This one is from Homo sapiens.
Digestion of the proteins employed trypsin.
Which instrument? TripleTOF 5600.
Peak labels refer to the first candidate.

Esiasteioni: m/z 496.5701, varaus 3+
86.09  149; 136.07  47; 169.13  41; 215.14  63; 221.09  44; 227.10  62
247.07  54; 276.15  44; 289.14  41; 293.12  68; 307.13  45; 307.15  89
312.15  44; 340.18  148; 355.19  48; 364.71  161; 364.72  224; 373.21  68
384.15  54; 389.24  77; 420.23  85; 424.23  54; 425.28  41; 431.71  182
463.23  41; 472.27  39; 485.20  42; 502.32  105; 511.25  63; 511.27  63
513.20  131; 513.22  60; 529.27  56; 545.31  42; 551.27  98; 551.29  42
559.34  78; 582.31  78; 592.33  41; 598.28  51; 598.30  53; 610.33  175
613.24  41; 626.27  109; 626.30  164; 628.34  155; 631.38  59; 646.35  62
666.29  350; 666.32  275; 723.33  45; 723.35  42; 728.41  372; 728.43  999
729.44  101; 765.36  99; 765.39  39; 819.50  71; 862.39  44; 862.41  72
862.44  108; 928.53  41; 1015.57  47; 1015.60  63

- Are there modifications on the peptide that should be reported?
  Yes, list carbamidomethylation on C11.

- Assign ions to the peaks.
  {"307.15": "y2 +C[Carbamidomethyl]K", "420.23": "y3 +L", "551.27": "y4 +M", "666.29": "y5 +D", "765.36": "y6 +V", "862.41": "y7 +P", "431.71": "y7^2", "384.15": "b3 +YGY", "513.20": "b4 +E", "723.33": "b6 +IP", "485.20": "a4", "312.15": "int. PVD", "340.18": "int. EIP", "86.09": "immonium L/I", "136.07": "immonium Y"}

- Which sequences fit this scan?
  {"YGYEIPVDMLC[Carbamidomethyl]K": "99%"}

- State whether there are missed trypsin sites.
  No site was missed.